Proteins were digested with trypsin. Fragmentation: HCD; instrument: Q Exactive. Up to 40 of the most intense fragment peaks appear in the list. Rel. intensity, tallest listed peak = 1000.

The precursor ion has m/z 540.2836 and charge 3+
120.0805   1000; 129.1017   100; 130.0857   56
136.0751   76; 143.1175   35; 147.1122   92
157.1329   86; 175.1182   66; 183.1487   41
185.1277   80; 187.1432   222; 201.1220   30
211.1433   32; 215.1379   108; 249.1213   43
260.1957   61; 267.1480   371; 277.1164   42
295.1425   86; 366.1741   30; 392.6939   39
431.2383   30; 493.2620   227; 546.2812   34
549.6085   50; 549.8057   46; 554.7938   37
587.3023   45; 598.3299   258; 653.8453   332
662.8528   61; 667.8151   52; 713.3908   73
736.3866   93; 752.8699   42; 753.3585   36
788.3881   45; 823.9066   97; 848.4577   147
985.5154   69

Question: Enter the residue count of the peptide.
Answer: 14 residues long.

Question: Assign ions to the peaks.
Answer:
147.1122 y1
260.1957 y2
848.4577 y8
985.5154 y9
493.2620 y9++
549.8057 y10++
598.3299 y11++
662.8528 y12++
736.3866 y13++
295.1425 b2
129.1017 y1-H2O
130.0857 y1-NH3
653.8453 y12-H2O++
267.1480 a2
157.1329 AL-CO internal
183.1487 PL-CO internal
185.1277 AL internal
211.1433 PL internal
249.1213 FE-CO internal
277.1164 FE internal
120.0805 imm. F

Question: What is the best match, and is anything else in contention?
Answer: FFEPLHGNFQAALK, probability 0.99